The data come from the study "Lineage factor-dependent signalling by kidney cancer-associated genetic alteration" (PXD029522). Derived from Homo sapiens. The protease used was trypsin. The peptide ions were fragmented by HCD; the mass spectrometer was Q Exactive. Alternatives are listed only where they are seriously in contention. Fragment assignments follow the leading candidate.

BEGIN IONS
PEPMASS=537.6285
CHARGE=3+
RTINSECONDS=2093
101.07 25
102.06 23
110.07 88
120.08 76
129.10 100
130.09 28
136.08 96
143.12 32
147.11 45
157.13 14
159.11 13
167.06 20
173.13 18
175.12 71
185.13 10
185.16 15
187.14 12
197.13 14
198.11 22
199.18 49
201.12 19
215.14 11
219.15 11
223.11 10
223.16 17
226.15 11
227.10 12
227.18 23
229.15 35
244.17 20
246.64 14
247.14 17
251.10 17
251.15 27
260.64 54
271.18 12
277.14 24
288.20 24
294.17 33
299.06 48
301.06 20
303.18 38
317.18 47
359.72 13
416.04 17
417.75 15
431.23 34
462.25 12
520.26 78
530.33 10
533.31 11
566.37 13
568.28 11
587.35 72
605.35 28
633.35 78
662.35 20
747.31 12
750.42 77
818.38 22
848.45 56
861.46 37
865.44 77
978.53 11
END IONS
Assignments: 175.12 y1 +R, 288.20 y2 +L, 530.33 y3 +K(glut), 587.35 y4 +G, 750.42 y5 +Y, 865.44 y6 +D, 978.53 y7 +I, 294.17 b2 +HR, 520.26 b4 +PE, 260.64 b4++, 633.35 b5 +L, 317.18 b5++, 861.46 b7 +ID, 431.23 b7++, 271.18 y2-NH3, 277.14 b2-NH3, 605.35 a5, 199.18 int. LI-CO, 227.10 int. PE, 227.18 int. LI, 102.06 immonium E, 110.07 immonium H, 136.08 immonium Y
Proposed sequence: HRPELIDYGK(glut)LR
Confidence: fairly high, 90%
Alternatives: none
Elemental formula: C72H115N21O21
Precursor mass error: +3.7 ppm
Share of listed intensity explained: 52%
Bond coverage: 9 of 11
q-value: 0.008
Taxon: Homo sapiens
Neutral mass: 1609.864 Da